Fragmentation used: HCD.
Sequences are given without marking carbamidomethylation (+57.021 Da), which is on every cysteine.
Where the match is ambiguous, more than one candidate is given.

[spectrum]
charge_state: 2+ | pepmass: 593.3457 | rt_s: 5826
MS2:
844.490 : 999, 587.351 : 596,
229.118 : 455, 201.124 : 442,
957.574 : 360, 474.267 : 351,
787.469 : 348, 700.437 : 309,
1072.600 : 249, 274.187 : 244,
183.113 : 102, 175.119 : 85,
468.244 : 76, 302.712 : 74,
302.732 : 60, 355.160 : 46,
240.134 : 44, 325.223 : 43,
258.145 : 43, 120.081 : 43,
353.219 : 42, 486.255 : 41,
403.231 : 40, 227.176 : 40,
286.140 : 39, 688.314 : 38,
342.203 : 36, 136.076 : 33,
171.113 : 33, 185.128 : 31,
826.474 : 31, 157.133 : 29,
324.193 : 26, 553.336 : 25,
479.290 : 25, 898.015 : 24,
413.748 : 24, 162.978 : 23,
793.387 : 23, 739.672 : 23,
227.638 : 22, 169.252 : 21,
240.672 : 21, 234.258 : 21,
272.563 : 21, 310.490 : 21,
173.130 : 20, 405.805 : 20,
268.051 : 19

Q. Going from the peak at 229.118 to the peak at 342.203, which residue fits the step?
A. The residue mass of leucine or isoleucine (L/I) is 113.084, which matches the gap of 113.085.

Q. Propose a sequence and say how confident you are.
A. LDLGSIIAEVR
Conf.: secure, 99%
Next best: n/a

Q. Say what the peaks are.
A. 175.119 = y1 +R, 274.187 = y2 +V, 403.231 = y3 +E, 474.267 = y4 +A, 587.351 = y5 +I, 700.437 = y6 +I, 787.469 = y7 +S, 844.490 = y8 +G, 957.574 = y9 +L, 479.290 = y9²⁺, 1072.600 = y10 +D, 229.118 = b2 +LD, 342.203 = b3 +L, 486.255 = b5 +GS, 826.474 = y8-H2O, 413.748 = y8-H2O²⁺, 324.193 = b3-H2O, 468.244 = b5-H2O, 201.124 = a2, 157.133 = int. IA-CO, 171.113 = int. LG, 185.128 = int. IA, 227.176 = int. II, 240.134 = int. LGS-H2O, 258.145 = int. LGS, 286.140 = int. DLG

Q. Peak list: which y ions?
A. y1, y2, y3, y4, y5, y6, y7, y8, y9 and y10.

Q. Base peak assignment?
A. m/z 844.490, ion y8, the last 8 residues (GSIIAEVR), charge 1+.

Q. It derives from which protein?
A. Keratin, type II cytoskeletal 2 oral (KRT76, Q01546), residues 348 to 358.

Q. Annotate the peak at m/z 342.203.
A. m/z 342.203 corresponds to b3, i.e. the first 3 residues (LDL), charge 1+.